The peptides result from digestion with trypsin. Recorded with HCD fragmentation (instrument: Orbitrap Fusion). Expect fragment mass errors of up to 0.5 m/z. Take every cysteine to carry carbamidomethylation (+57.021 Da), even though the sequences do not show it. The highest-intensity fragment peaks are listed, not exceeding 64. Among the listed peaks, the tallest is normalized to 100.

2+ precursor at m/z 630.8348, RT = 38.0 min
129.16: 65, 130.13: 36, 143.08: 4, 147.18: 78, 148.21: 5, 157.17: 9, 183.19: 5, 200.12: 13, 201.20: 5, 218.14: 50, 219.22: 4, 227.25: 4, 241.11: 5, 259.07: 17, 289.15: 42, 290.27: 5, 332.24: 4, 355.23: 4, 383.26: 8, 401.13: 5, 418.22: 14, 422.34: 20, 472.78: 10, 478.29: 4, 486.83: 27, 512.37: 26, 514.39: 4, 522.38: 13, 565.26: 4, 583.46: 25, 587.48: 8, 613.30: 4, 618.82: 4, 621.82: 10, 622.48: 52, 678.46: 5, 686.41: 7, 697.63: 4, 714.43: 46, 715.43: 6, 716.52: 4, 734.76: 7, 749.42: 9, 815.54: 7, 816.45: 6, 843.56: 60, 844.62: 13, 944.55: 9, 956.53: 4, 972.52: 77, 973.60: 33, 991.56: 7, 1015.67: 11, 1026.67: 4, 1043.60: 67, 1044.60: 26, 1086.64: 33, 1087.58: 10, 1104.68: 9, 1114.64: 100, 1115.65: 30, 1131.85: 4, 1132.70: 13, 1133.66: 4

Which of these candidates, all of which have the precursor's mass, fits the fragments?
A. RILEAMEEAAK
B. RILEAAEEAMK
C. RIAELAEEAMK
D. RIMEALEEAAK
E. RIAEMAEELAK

RILEAMEEAAK, listed as A. The b and y ion matches total 19 for A, 10 for B, 7 for C, 15 for D and 8 for E.

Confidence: 0.99
What each peak is: 1114.64 b10+, 147.18 y1+, 972.52 b8+, 1043.60 b9+, 129.16 a1+, 843.56 b7+, 218.14 y2+, 714.43 b6+, 289.15 y3+, 973.60 b8+ iso1, 1115.65 b10+ iso1, 486.83 b8++, 1044.60 b9+ iso1, 512.37 b4+, 583.46 b5+, 422.34 b7++, 418.22 y4+, 844.62 b7+ iso1, 200.12 y2-H2O+, 522.38 b9++, 621.82 precursor-H2O++, 1104.68 y10+, 944.55 a8+, 749.42 y7+, 383.26 b3+, 991.56 y9+, 815.54 a7+, 686.41 a6+, 715.43 b6+ iso1, 678.46 y6+, 1026.67 b9-NH3+, 355.23 a3+